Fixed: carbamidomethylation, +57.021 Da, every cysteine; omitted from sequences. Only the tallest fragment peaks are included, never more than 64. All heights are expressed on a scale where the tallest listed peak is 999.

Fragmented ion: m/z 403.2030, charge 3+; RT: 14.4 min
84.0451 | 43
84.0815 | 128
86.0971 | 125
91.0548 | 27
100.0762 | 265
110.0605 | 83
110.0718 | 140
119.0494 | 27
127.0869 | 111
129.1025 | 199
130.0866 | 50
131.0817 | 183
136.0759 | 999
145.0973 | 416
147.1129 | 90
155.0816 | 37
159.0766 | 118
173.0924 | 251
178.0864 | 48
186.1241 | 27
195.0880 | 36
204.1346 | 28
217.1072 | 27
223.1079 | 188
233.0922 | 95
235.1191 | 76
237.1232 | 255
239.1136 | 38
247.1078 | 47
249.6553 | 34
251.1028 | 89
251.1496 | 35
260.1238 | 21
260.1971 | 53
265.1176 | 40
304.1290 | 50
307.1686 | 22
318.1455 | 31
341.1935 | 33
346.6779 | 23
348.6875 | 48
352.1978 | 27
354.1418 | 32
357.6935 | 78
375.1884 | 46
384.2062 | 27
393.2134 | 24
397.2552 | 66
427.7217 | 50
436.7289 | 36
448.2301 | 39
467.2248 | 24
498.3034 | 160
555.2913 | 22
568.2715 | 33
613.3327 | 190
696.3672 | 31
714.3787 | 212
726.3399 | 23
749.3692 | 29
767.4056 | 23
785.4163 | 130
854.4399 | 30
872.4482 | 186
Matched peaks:
- 136.08: imm. Y
- 145.10: a2+
- 237.12: internal TY-CO
- 173.09: b2+
- 714.38: y6+
- 129.10: y1-H2O+
- 613.33: y5+
- 223.11: internal YS-CO
- 872.45: y8+
- 131.08: internal SA-CO
- 498.30: y4+
- 110.07: imm. H
- 785.42: y7+
- 84.08: imm. K-NH3
- 86.10: imm. L/I
- 159.08: internal SA
- 233.09: internal YS-H2O
- 147.11: y1+
- 251.10: internal YS
- 357.69: y6++
- 397.26: y3+
- 260.20: y2+
- 427.72: y8-H2O++
- 130.09: y1-NH3+
- 348.69: y6-H2O++
- 247.11: internal TY-H2O
- 265.12: internal TY
- 239.11: internal TH
- 155.08: b2-H2O+
- 436.73: y8++
- 251.15: internal HL
- 249.66: y4++
- 354.14: internal N[+0.9840]TH
- 318.15: b3-H2O+
- 696.37: y6-H2O+
- 854.44: y8-H2O+
- 352.20: internal THL
- 384.21: y7-H2O++
- 467.22: internal N[+0.9840]THL
- 393.21: y7++
- 767.41: y7-H2O+
- 307.17: y5++
- 260.12: internal SAT
ID: ATYSATN[+0.9840]THLK
Conf.: 99%
PTMs: deamidation on N7
Matched intensity: 82%
Cleavages seen: 9 of 10
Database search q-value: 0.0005
Source protein: Outer membrane protein A (ompA, A0A6L9JDQ2)
Species: Photorhabdus laumondii
Measured neutral mass: 1206.587 Da

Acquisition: Sample organism: Photorhabdus laumondii. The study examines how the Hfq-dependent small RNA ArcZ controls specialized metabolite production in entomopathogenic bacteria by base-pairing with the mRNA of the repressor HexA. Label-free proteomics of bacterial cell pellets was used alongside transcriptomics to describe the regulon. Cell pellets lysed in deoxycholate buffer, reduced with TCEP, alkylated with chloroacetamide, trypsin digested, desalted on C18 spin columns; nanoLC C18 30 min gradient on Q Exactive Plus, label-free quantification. Protease used: trypsin.